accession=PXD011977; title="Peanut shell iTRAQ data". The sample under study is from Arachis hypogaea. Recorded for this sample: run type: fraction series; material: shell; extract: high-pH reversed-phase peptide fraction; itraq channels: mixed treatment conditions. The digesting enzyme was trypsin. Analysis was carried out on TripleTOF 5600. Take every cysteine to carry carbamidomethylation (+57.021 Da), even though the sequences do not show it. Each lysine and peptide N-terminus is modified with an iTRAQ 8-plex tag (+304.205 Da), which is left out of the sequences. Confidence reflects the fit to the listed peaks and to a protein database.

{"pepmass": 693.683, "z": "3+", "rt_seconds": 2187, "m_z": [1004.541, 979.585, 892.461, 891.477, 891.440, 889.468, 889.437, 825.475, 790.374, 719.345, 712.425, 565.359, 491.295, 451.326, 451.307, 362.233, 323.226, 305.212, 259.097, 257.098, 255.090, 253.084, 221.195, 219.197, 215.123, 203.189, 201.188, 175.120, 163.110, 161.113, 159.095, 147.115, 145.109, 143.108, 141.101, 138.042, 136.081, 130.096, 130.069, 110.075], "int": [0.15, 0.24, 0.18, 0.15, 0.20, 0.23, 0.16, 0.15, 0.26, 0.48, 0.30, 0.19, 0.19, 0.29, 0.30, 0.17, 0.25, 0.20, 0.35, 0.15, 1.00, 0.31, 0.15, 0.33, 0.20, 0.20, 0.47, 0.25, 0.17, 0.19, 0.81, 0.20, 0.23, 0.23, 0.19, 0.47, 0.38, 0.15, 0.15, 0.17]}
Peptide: GQTWNIWVAPGTTMGR (60%) / GQTWNLWVAPGTTMGR (25%)
Mass alone cannot separate the I and L versions.
What each peak is under the best match: 175.120 y1, 305.212 tag ion, 362.233 b1, 719.345 y7, 790.374 y8, 889.468 y9, 891.477 b5, 1004.541 b6